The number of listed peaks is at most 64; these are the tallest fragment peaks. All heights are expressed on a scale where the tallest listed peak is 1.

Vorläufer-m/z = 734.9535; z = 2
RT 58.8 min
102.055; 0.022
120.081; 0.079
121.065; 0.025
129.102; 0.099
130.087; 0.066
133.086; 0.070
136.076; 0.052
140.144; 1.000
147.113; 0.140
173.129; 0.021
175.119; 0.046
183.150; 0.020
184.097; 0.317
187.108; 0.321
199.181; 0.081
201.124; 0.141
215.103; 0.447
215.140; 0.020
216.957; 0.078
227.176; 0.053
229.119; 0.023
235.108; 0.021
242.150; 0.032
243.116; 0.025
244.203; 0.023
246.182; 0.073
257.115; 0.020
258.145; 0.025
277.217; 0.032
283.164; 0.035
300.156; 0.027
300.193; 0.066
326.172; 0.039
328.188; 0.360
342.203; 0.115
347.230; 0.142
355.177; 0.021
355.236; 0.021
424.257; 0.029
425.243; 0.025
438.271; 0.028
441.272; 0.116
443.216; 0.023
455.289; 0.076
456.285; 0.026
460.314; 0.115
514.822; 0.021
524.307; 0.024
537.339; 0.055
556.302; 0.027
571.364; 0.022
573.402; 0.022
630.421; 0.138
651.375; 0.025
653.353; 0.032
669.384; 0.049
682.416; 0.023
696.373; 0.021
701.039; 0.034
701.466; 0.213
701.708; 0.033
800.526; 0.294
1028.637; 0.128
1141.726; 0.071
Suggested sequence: DVILK[+100.0160]VAGILTVK, probability 0.99
Precursor mass error: +0.8 ppm; Bond coverage: 10 of 12; Protein: Aconitate hydratase, mitochondrial (Aco2, Q99KI0); Taxon: Mus musculus; Measured neutral mass: 1467.892 Da; Order taken from the database: D1-V2, V6-A7
Ion assignments: y1-H2O 129.102, y1-NH3 130.087, y1 147.113, internal TV-CO 173.129, a2 187.108, internal IL-CO 199.181, internal TV 201.124, b2 215.103, internal LT 215.140, internal IL 227.176, internal AGI 242.150, y2 246.182, a3 300.193, b3 328.188, internal LK[+100.0160] 342.203, y3 347.230, internal AGIL 355.236, b4 441.272, internal ILK[+100.0160] 455.289, y4 460.314, y9²⁺ 514.822, y10²⁺ 571.364, y5 573.402, y6 630.421, b5-H2O 651.375, b5 669.384, y8 800.526, y9 1028.637, y10 1141.726

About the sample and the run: Sample species: Mus musculus. Sample conditions: strain: C57BL/6; material: brain tissue; treatment: sham (saline injection); time: 3 days after surgery; extract: succinyllysine-enriched peptides. Peptides were generated by digestion with trypsin. Instrument: Q Exactive HF (fragmentation by HCD).